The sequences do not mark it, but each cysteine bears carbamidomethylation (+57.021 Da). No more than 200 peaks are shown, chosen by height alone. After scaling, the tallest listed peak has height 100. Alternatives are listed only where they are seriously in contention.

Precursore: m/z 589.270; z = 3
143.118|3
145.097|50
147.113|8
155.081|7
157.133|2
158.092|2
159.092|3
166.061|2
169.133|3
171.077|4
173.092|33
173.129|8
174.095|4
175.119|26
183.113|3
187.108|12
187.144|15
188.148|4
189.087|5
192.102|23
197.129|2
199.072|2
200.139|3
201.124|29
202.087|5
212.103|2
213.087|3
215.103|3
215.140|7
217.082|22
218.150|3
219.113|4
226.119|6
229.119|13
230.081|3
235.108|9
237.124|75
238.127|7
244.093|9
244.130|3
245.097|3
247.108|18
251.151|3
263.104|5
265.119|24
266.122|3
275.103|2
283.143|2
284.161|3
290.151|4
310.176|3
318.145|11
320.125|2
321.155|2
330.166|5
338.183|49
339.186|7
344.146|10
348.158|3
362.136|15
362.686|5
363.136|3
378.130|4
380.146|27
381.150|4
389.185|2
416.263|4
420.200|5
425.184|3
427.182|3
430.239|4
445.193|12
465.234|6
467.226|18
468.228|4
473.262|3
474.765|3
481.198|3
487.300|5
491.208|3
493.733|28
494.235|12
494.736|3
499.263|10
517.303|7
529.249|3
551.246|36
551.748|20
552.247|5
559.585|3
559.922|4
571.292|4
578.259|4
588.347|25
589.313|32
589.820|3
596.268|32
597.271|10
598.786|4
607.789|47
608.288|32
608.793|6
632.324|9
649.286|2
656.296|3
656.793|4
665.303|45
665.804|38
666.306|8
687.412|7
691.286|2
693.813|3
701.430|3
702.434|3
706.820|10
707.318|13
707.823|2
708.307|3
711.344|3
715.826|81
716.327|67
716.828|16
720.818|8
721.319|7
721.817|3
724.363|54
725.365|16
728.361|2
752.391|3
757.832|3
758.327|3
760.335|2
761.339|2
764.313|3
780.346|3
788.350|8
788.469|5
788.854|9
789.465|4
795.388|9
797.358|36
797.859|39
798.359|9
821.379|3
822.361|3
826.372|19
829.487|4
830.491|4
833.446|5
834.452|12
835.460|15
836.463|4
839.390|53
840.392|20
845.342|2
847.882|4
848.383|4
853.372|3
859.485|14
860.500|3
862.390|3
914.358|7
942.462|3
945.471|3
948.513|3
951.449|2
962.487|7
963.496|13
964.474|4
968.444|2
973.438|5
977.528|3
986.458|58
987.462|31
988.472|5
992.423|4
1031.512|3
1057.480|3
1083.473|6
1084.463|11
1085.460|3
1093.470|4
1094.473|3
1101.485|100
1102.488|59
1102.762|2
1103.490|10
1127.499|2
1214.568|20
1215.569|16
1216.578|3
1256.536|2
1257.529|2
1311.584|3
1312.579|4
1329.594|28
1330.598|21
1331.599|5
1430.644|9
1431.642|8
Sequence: ATYTDIDFDKEEYR
Certainty: high, 99%
PTMs: none | Calculated monoisotopic mass: 1764.7843 Da | Share of listed intensity explained: 72% | Bonds covered: 13 of 13 | Residues whose order the peaks leave open: none
Peak annotations: a2 = 145.10, b2-H2O = 155.08, y1-NH3 = 158.09, b2 = 173.09, b2 13C = 174.10, y1 = 175.12, TD-CO internal = 189.09, TD-H2O internal = 199.07, DI-CO internal = 201.12, TD internal = 217.08, DI internal = 229.12, DF-CO internal = 235.11, TY-CO internal = 237.12, TY-CO internal 13C = 238.13, DK internal = 244.13, TY-H2O internal = 247.11, DF internal = 263.10, TY internal = 265.12, TY internal 13C = 266.12, b3-H2O = 318.15, y2-NH3 = 321.16, TDI internal = 330.17, y2 = 338.18, y2 13C = 339.19, DID internal = 344.15, YTD-H2O internal = 362.14, y5^2 = 362.69, YTD-H2O internal 13C = 363.14, DFD internal = 378.13, YTD internal = 380.15, YTD internal 13C = 381.15, y6^2 = 420.20, TDID internal = 445.19, y3 = 467.23, y3 13C = 468.23, y7^2 = 493.73, y7^2 13C = 494.24, y7^2 13C2 = 494.74, y8^2 = 551.25, y8^2 13C = 551.75, y8^2 13C2 = 552.25, y4-H2O = 578.26, y4 = 596.27, y4 13C = 597.27, y9-H2O^2 = 598.79, y9^2 = 607.79, y9^2 13C = 608.29, y9^2 13C2 = 608.79, y10-H2O^2 = 656.30, y10-NH3^2 = 656.79, y11-H2O^2 = 706.82, y11-NH3^2 = 707.32, y11-NH3^2 13C = 707.82, y11^2 = 715.83, y11^2 13C = 716.33, y11^2 13C2 = 716.83, y5 = 724.36, y5 13C = 725.37, b7 = 780.35, y12-H2O^2 = 788.35, y12-H2O^2 13C = 788.85, y12^2 = 797.36, y12^2 13C = 797.86, y12^2 13C2 = 798.36, y6-H2O = 821.38, y6-NH3 = 822.36, y6 = 839.39, y6 13C = 840.39, y13^2 = 847.88, y13^2 13C = 848.38, y7-H2O = 968.44, y7 = 986.46, y7 13C = 987.46, y7 13C2 = 988.47, y8-H2O = 1083.47, y8-NH3 = 1084.46, y8-NH3 13C = 1085.46, y8 = 1101.49, y8 13C = 1102.49, y8 13C2 = 1103.49, y9 = 1214.57, y9 13C = 1215.57, y9 13C2 = 1216.58, y10-H2O = 1311.58, y10-NH3 = 1312.58, y10 = 1329.59, y10 13C = 1330.60, y10 13C2 = 1331.60, y11 = 1430.64, y11 13C = 1431.64

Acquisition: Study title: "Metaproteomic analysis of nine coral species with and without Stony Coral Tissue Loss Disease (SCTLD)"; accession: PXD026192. Sample conditions: organism: Meandrina meandrites; material: coral nubbin (tissue with skeleton). The protein sample was treated with trypsin for digestion. Mass spectrometer used: Orbitrap Fusion Lumos.